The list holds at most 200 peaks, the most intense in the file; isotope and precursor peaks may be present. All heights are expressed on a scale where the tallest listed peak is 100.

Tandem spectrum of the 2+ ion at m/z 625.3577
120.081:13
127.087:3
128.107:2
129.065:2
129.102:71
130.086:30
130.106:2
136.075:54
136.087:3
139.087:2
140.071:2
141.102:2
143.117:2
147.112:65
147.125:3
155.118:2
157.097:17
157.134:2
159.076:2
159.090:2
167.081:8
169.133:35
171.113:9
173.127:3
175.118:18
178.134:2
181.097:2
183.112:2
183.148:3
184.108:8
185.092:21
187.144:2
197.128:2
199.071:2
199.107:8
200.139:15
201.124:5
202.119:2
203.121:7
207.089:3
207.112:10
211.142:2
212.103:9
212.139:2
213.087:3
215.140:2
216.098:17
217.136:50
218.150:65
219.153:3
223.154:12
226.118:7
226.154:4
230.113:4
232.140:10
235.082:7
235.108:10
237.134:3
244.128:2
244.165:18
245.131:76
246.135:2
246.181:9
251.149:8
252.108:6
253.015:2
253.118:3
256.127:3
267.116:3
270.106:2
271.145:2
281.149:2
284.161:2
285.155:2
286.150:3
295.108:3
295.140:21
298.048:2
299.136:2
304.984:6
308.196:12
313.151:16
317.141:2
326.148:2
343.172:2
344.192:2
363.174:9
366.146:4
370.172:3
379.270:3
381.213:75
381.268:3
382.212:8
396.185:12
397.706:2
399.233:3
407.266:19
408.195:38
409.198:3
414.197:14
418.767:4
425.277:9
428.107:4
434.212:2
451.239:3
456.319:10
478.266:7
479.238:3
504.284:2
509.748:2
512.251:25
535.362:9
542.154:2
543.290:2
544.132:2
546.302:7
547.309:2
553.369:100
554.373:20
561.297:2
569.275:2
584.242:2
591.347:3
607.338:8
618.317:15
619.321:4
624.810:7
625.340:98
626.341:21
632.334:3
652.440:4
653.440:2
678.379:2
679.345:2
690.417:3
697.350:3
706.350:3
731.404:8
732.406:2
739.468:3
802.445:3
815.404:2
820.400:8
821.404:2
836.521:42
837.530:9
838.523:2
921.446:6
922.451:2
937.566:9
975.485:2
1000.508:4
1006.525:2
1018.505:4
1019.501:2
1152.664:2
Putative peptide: PSQTPSVPPLVK
Estimated confidence: almost certain, 99%
Other possibilities: nothing close
Modified residues: none | Molecular formula: C57H96N14O17 | Calculated monoisotopic mass: 1248.7078 Da | Precursor mass error: -5.5 ppm | Intensity explained: 39% | Backbone bonds with an ion: 10 of 11 | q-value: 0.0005 | Source protein: Nucleoporin NDC1 (Ndc1, Q8VCB1) | Residues: 418-429 | Organism: Mus musculus | Observed mass: 1248.701 Da | Residues the ladder does not order: P9-L10
Explained peaks:
| m/z | ion |
|---|---|
| 129.102 | y1-H2O |
| 130.086 | y1-NH3 |
| 130.106 | y1-H2O isotope |
| 147.112 | y1 |
| 157.097 | a2 |
| 167.081 | b2-H2O |
| 185.092 | b2 |
| 246.181 | y2 |
| 284.161 | internal PSV |
| 285.155 | a3 |
| 295.140 | b3-H2O |
| 308.196 | internal PPL |
| 313.151 | b3 |
| 381.213 | internal PSVP |
| 382.212 | internal PSVP isotope |
| 396.185 | b4-H2O |
| 407.266 | internal VPPL |
| 414.197 | b4 |
| 418.767 | y8^2 |
| 456.319 | y4 |
| 478.266 | internal PSVPP |
| 553.369 | y5 |
| 554.373 | y5 isotope |
| 591.347 | internal PSVPPL |
| 652.440 | y6 |
| 653.440 | y6 isotope |
| 679.345 | b7-H2O |
| 697.350 | b7 |
| 739.468 | y7 |
| 836.521 | y8 |
| 837.530 | y8 isotope |
| 937.566 | y9 |
| 1152.664 | y11 |

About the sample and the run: The sample material stems from Mus musculus. Conditions of this sample: material: male germ cells; fraction: fraction 4. The proteins were cleaved with trypsin. Instrument: Q Exactive HF; fragmentation: HCD.